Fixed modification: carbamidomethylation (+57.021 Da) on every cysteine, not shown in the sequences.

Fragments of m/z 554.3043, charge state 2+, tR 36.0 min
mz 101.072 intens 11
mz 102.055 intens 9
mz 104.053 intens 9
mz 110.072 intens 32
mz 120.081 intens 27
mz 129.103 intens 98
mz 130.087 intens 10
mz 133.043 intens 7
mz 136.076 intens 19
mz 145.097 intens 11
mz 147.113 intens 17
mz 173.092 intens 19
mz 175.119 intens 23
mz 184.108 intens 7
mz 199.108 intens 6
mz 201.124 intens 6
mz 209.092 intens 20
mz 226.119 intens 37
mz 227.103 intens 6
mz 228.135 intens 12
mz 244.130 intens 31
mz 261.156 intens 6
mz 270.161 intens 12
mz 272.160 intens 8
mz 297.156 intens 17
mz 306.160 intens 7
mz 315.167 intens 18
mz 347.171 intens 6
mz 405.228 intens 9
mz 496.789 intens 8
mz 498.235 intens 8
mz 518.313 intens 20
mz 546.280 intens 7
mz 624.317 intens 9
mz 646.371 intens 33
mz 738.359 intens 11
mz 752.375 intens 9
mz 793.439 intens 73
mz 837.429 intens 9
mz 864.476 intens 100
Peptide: DKAFQLVMR (confident)
Molecular formula: C49H82N14O13S; Calculated mass: 1106.5906 Da; Precursor error: +3.1 ppm; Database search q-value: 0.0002; Measured neutral mass: 1106.594 Da
Matched peaks:
- imm. Q, 101.072
- imm. M, 104.053
- imm. F, 120.081
- y1, 175.119
- b2-H2O, 226.119
- b2-NH3, 227.103
- b2, 244.130
- b3-H2O, 297.156
- y2, 306.160
- b3, 315.167
- internal AFQ, 347.171
- y3, 405.228
- y8^2, 496.789
- y4, 518.313
- y5, 646.371
- y6, 793.439
- y7, 864.476

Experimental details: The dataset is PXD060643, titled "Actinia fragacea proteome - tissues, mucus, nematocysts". The sample analysed here came from Actinia fragacea. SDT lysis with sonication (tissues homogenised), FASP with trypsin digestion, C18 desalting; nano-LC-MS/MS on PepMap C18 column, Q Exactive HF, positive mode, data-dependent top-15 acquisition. The sample: extract: SDT buffer protein extract, trypsin digest. Peptides were generated by digestion with trypsin. Spectra from Q Exactive HF, fragmentation method HCD.